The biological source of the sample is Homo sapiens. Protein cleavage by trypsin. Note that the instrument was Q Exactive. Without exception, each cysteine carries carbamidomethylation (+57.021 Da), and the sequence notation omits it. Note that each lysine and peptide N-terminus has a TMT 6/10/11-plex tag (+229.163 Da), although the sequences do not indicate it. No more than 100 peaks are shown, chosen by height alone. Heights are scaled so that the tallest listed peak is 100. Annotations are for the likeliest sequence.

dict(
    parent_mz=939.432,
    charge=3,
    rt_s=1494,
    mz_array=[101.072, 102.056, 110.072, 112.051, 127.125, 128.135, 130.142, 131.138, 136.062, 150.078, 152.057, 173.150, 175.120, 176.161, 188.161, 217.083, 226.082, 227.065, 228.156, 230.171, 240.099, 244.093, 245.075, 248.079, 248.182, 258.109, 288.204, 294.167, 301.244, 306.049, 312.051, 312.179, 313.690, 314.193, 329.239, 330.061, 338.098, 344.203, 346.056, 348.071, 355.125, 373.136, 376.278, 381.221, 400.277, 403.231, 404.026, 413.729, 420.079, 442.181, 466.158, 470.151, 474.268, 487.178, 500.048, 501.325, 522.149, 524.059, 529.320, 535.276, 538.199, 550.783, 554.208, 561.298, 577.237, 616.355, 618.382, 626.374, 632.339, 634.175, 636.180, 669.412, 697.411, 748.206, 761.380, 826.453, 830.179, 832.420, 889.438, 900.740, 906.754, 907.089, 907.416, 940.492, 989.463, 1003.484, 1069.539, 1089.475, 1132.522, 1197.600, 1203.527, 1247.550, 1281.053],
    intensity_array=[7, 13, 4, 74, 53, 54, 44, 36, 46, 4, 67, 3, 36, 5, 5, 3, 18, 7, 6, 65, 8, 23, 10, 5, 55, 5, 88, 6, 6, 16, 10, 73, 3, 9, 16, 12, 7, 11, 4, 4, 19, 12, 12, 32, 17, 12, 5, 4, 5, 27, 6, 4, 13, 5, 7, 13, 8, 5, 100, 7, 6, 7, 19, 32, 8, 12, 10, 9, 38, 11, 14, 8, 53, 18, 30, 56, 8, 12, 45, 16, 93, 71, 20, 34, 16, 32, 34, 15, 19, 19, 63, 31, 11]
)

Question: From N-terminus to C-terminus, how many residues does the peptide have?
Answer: It contains 24 residues.

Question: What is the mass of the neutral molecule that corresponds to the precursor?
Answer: The m/z less the proton mass (1.00728), all multiplied by 3, is 2815.274 Da.

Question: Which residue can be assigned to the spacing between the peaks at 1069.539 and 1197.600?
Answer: Measured gap 128.061 versus residue mass 128.059: a match to glutamine (Q).

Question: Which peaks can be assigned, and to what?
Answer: b3 = 529.320, y2 = 288.204, intact tag = 230.171, b6 = 826.453, tag reporter = 128.135, tag reporter = 127.125, b5 = 697.411, y9 = 889.438, tag reporter = 130.142, y6 = 632.339, y1 = 175.120, tag reporter = 131.138, b8 = 1069.539, y5 = 561.298, y10 = 1003.484, y12 = 1247.550, y7 = 761.380, b9 = 1197.600, int. ENE-H2O = 355.125, y11 = 1132.522, b2 = 400.277, b1 = 329.239, a3 = 501.325, y4 = 474.268, imm(E) = 102.056, y8 = 832.420, int. ENE = 373.136, y3 = 403.231, b4 = 626.374, int. GAE-H2O = 240.099, a5 = 669.412, imm(Q) = 101.072, a1 = 301.244, int. NEQD = 487.178, int. GAE = 258.109

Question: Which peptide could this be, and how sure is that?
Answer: VAEPAENEQDEQDENGAEASADLR
Match probability: 99%

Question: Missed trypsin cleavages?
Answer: No missed cleavages.

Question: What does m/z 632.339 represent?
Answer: The ion at m/z 632.339 is y6, corresponding to the last 6 residues (ASADLR), charge 1+.

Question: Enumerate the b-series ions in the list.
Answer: b1, b2, b3, b4, b5, b6, b8 and b9.